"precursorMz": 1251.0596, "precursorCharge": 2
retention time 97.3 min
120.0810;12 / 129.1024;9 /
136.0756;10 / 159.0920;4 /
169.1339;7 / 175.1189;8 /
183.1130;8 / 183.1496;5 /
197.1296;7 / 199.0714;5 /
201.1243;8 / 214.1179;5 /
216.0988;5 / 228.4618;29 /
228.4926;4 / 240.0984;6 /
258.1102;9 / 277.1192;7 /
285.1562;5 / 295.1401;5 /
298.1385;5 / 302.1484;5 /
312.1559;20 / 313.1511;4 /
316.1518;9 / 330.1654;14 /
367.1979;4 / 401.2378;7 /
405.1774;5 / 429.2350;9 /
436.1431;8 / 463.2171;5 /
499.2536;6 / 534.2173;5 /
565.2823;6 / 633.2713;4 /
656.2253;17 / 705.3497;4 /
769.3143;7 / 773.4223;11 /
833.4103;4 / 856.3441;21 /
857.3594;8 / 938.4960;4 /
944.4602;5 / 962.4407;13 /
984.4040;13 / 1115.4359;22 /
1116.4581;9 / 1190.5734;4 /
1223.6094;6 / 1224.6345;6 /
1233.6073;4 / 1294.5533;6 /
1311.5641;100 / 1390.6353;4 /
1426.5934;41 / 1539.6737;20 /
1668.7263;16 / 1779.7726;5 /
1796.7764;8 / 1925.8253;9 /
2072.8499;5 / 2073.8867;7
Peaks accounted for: imm(F) 120.0810; imm(Y) 136.0756; int(PV-CO) 169.1339; y1 175.1189; b2-H2O 183.1130; int(PV) 197.1296; b2 201.1243; int(EQ-H2O) 240.0984; int(EQ) 258.1102; int(FE) 277.1192; int(SEV-H2O) 298.1385; b3-H2O 312.1559; int(SEV) 316.1518; b3 330.1654; a4 401.2378; int(FEQ) 405.1774; b4 429.2350; int(SEVF) 463.2171; int(FEQE) 534.2173; b6 705.3497; b7 833.4103; b8 962.4407; y10 1115.4359; b10 1190.5734; y12-NH3 1294.5533; y12 1311.5641; y13 1426.5934; y14 1539.6737; y15 1668.7263; y16-NH3 1779.7726; y16 1796.7764; y17 1925.8253; y18 2072.8499
Call: LSEVFEQEIDPVM(ox)QS(-h2o)LGYCCGR - moderate, 80% or something else - very weak, 20%

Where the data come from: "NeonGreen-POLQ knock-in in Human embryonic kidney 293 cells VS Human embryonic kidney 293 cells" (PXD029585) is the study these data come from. The sample originates from Homo sapiens. Recorded for this sample: strain: HEK-293T; material: nuclear extract; extract: mNeonGreen-Trap immunoprecipitation. Protein cleavage by trypsin. The measurements used Orbitrap Exploris 480 as the mass spectrometer and HCD for fragmentation.